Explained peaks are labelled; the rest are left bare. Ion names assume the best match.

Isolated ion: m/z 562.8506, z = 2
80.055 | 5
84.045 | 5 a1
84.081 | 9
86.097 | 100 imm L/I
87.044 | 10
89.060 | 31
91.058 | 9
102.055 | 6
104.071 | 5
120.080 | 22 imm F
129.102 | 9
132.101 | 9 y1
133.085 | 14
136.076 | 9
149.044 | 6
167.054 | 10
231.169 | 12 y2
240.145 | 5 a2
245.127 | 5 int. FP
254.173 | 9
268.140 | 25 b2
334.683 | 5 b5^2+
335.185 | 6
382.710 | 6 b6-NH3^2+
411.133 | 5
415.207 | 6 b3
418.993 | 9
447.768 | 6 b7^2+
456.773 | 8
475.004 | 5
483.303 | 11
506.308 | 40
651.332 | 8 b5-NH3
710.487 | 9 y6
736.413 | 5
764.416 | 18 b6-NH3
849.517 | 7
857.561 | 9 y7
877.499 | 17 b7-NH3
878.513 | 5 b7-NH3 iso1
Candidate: (-17.03)-QRFPRILVL
Confidence: 99%
Modifications: cyclisation to pyroglutamate on the N-terminus
Molecular formula: C54H89N15O11
Precursor mass error: +0.0 ppm
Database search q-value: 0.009
Protein: Ubiquitin carboxyl-terminal hydrolase 21 (USP21, Q9UK80)
Precursor neutral mass: 1123.687 Da
Residues the ladder does not order: Q1-R2, P4-R5

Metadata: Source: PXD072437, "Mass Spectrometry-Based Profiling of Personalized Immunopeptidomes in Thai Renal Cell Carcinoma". Species: Homo sapiens. Experimental condition: material: kidney tumour tissue; clinical group: renal cell carcinoma; extract: HLA class I immunopeptides (W6/32 immunoprecipitation); fraction: 7. The peptides were measured without protease digestion. Spectrometer: Q Exactive HF.